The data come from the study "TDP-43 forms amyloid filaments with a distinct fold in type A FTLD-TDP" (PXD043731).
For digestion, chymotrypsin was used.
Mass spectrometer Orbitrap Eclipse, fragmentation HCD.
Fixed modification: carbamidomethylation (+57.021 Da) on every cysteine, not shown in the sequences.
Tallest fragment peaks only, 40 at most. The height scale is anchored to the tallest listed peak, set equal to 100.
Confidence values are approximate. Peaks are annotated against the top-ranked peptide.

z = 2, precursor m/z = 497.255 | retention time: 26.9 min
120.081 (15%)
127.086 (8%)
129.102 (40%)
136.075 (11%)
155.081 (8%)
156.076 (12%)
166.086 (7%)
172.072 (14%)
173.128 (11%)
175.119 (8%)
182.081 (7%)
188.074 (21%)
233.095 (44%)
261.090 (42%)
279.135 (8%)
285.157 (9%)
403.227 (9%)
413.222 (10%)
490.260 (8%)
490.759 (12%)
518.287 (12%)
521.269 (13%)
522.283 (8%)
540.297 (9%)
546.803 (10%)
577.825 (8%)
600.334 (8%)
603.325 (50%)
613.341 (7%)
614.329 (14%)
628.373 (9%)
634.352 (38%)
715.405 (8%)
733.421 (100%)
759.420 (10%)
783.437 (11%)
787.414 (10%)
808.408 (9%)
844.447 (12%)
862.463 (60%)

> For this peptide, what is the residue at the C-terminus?
It is serine (S).

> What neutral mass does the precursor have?
The calculation (m/z − 1.00728) × 2 returns 992.495 Da.

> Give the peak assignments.
733.421 -> y7, 862.463 -> y8, 233.095 -> a2, 261.090 -> b2, 634.352 -> y6, 521.269 -> y5, 844.447 -> y8-18, 787.414 -> b7, 759.420 -> a7, 715.405 -> y7-18

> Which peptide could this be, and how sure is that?
MEVIRSATS
Estimated probability: 99%

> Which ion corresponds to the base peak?
It is y7 at m/z 733.421: the last 7 residues (VIRSATS), charge 1+.

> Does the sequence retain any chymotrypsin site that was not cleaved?
No site was missed.

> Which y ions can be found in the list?
y5, y6, y7 and y8.

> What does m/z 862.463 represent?
The signal at m/z 862.463 is annotated y8: the last 8 residues (EVIRSATS), charge 1+.